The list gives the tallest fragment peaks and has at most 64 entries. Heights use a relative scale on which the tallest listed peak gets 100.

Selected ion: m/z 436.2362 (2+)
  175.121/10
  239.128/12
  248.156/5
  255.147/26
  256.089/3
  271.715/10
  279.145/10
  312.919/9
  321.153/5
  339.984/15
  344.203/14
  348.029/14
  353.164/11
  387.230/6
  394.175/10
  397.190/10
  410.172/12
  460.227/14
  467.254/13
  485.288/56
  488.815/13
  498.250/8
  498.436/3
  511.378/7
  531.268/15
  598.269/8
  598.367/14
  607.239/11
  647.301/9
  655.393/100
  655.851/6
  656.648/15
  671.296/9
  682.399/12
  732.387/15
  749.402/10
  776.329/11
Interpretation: DTGLVNPR (0.98)
Formula: C36H62N12O13
Monoisotopic mass: 870.4559 Da
Precursor error: +2.2 ppm
Share of listed intensity explained: 39%
Cleavages seen: 4 of 7
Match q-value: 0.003
Observed mass: 870.458 Da
Cleavage: one end was not made by the enzyme
Fragment ions:
m/z 175.121: y1
m/z 255.147: y2-17
m/z 256.089: b3-18
m/z 485.288: y4
m/z 598.367: y5
m/z 655.393: y6

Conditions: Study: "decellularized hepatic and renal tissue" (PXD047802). Sample from Mus musculus. Digestion of the proteins employed trypsin. Acquisition instrument: impact II.